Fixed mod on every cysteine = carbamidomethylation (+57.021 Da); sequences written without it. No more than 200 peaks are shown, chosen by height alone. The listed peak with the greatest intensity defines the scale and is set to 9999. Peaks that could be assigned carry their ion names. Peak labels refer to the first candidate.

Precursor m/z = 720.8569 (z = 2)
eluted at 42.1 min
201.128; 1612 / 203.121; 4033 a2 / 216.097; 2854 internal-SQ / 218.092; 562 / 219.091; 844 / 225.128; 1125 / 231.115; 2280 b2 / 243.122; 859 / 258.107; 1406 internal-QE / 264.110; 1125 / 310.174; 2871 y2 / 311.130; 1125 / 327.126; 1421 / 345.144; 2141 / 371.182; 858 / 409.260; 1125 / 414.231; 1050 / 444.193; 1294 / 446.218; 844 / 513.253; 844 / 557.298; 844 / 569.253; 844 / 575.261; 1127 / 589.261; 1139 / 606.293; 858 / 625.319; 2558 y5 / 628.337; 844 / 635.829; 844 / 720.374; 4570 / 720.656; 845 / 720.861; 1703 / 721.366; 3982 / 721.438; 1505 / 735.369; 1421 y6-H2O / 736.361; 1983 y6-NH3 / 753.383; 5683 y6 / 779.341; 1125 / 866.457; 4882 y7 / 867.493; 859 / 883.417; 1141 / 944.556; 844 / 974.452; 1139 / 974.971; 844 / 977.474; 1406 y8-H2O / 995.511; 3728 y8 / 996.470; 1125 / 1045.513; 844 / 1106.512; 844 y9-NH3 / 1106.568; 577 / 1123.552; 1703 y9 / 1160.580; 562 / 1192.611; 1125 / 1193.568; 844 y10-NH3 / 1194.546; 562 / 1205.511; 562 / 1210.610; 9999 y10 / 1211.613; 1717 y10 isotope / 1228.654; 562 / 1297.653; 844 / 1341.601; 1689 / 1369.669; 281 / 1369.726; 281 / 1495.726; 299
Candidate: VMSQEIQESVYK (confidence 99%)
PTMs: none; Chemical formula: C62H101N15O22S; Monoisotopic mass: 1439.6966 Da; Share of listed intensity explained: 50%; Backbone bonds with an ion: 7 of 11; Measured neutral mass: 1439.699 Da

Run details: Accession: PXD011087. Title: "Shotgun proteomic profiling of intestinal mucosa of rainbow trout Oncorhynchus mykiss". Sampled organism(s): Oncorhynchus mykiss. The sample: material: posterior intestinal mucosa; treatment: Yersinia ruckeri biotype 2 (A7959-11) bath exposure; time: 3 days post exposure; extract: FASP tryptic digest. The peptides come from proteins digested with trypsin. Data acquired on TripleTOF 5600.